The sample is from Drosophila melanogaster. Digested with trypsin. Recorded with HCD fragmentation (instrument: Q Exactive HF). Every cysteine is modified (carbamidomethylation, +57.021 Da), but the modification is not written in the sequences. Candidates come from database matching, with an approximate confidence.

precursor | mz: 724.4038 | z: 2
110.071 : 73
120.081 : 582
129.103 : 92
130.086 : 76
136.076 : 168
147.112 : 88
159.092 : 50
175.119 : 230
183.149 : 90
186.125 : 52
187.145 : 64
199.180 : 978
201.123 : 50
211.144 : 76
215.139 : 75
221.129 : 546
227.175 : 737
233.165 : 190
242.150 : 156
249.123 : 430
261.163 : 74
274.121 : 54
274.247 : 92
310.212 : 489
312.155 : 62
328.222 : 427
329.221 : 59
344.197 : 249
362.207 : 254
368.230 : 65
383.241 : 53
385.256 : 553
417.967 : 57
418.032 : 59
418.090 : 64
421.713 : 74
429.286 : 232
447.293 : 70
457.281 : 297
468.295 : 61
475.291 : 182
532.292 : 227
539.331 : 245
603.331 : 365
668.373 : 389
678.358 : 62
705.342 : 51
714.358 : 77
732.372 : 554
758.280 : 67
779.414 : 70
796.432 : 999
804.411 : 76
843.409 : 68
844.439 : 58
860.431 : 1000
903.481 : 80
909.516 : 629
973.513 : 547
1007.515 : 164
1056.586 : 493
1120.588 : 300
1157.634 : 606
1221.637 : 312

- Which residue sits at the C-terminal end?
  Arginine, R.

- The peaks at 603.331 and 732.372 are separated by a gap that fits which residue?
  The gap amounts to 129.041; the matching residue is glutamate (E) at residue mass 129.043.

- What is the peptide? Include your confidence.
  LLTFIQEAM[Oxidation]PLR
Certainty: 99%

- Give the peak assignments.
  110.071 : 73 ?
120.081 : 582 immonium F
129.103 : 92 ?
130.086 : 76 ?
136.076 : 168 ?
147.112 : 88 ?
159.092 : 50 ?
175.119 : 230 y1
183.149 : 90 int. PL-CO
186.125 : 52 ?
187.145 : 64 int. LT-CO
199.180 : 978 a2
201.123 : 50 ?
211.144 : 76 int. PL
215.139 : 75 int. LT
221.129 : 546 int. TF-CO
227.175 : 737 b2
233.165 : 190 ?
242.150 : 156 int. IQ
249.123 : 430 int. TF
261.163 : 74 ?
274.121 : 54 ?
274.247 : 92 ?
310.212 : 489 b3-H2O
312.155 : 62 ?
328.222 : 427 b3
329.221 : 59 ?
344.197 : 249 int. LTF-H2O
362.207 : 254 int. LTF
368.230 : 65 y3-NH3
383.241 : 53 ?
385.256 : 553 y3
417.967 : 57 ?
418.032 : 59 ?
418.090 : 64 ?
421.713 : 74 y7-H2O^2+
429.286 : 232 ?
447.293 : 70 ?
457.281 : 297 b4-H2O
468.295 : 61 y4-CH4SO
475.291 : 182 b4
532.292 : 227 y4
539.331 : 245 y5-CH4SO
603.331 : 365 y5
668.373 : 389 y6-CH4SO
678.358 : 62 ?
705.342 : 51 ?
714.358 : 77 y6-H2O
732.372 : 554 y6
758.280 : 67 ?
779.414 : 70 ?
796.432 : 999 y7-CH4SO
804.411 : 76 ?
843.409 : 68 y7-NH3
844.439 : 58 ?
860.431 : 1000 y7
903.481 : 80 ?
909.516 : 629 y8-CH4SO
973.513 : 547 y8
1007.515 : 164 ?
1056.586 : 493 y9-CH4SO
1120.588 : 300 y9
1157.634 : 606 y10-CH4SO
1221.637 : 312 y10

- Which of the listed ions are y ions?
  y1, y3, y4, y5, y6, y7, y8, y9 and y10.

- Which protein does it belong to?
  RE26342p (CG5958, Q8SYZ8), residues 192 to 203; number of other genes with the same peptide: 1.

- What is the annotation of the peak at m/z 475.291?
  Ion b4 is the peak at m/z 475.291: the first 4 residues (LLTF), charge 1+.